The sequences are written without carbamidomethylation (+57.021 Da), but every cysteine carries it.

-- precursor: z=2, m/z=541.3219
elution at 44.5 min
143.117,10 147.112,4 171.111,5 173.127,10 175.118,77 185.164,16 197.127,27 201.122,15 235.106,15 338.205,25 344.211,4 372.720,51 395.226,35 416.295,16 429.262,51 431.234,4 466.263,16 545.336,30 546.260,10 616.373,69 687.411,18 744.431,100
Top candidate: [Gln->pyro-Glu]-QILGAAEIKR
Estimated probability: 99%
Formula: C48H84N14O14; Bond coverage: 7 of 9; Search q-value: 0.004; Neutral mass: 1080.629 Da; Stretches of unproven order: Q1-I2, I8-K9
What each peak is:
ion	m/z
LG-CO internal	143.12
LG internal	171.11
y_1	175.12
a_2	197.13
b_3	338.21
y_6 2+	344.21
y_7 2+	372.72
b_4	395.23
y_3	416.30
y_8 2+	429.26
b_5	466.26
y_4	545.34
y_5	616.37
y_6	687.41
y_7	744.43

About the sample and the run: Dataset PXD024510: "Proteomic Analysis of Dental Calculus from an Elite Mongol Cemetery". Sample conditions: organism: Homo sapiens; material: dental calculus (archaeological); extract: SP3 protein extraction, trypsin digest. Enzyme used for proteolysis: trypsin. The data come from Q Exactive.